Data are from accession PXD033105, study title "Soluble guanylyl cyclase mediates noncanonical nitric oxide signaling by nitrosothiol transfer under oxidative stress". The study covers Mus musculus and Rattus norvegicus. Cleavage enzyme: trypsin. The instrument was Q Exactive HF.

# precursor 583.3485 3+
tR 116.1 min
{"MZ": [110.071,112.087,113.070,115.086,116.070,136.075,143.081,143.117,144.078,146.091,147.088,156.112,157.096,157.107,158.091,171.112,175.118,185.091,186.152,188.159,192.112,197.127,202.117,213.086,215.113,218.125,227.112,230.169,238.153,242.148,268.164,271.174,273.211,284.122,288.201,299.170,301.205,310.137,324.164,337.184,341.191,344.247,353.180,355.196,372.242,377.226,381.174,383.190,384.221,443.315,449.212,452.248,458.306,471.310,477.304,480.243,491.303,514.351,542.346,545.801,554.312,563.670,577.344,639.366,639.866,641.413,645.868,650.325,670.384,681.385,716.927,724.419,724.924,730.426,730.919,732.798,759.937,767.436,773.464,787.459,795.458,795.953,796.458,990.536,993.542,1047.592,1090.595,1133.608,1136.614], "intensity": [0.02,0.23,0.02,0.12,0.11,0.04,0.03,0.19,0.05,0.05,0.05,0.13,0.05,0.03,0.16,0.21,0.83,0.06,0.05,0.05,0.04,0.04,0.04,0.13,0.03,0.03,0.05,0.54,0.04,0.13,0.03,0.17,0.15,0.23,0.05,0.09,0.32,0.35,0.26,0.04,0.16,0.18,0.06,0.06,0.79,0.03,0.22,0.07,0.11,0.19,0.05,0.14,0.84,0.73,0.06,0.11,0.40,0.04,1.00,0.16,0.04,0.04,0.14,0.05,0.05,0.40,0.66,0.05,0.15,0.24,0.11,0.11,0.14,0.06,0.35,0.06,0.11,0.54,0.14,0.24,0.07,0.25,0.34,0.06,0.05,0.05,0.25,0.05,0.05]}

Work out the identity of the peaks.
112.087 is immonium R-17, 143.117 is int AV-28, 157.096 is int PS-28, 157.107 is y1-18, 158.091 is y1-17, 171.112 is int AV, 175.118 is y1, 185.091 is int PS, 197.127 is int VP, 213.086 is int PD, 230.169 is tag ion, 242.148 is int AVA, 268.164 is int AVP, 271.174 is y2-17, 273.211 is a1, 284.122 is int PDA, 288.201 is y2, 301.205 is b1, 310.137 is int PPD, 341.191 is int PSR, 344.247 is a2, 355.196 is int AVPS, 372.242 is b2, 381.174 is int PPDA, 383.190 is int PDAV, 384.221 is y7^2, 443.315 is a3, 458.306 is y4, 471.310 is b3, 480.243 is int PPDAV, 491.303 is b8^2, 514.351 is a4, 542.346 is b4, 545.801 is y10-17^2, 554.312 is y10^2, 577.344 is parent-18^3, 639.366 is y12^2, 639.866 is y12^2+i, 641.413 is b5, 645.868 is b11^2, 650.325 is int PSRPPD, 670.384 is y6, 681.385 is b12^2, 724.419 is y14^2, 724.924 is y14^2+i, 730.919 is b13^2, 767.436 is y7, 787.459 is b14^2, 993.542 is y9-17, 1090.595 is y10-17

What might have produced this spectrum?
1. [+229.1629]-AAVAVPSRPPDAVLR | firm

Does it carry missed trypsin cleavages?
It has none.

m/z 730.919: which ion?
m/z 730.919 is identified as b13^2, representing the first 13 residues (AAVAVPSRPPDAV), charge 2+.

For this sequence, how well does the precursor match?
Referenced to the computed m/z of 583.3509, the error is -4.0 ppm.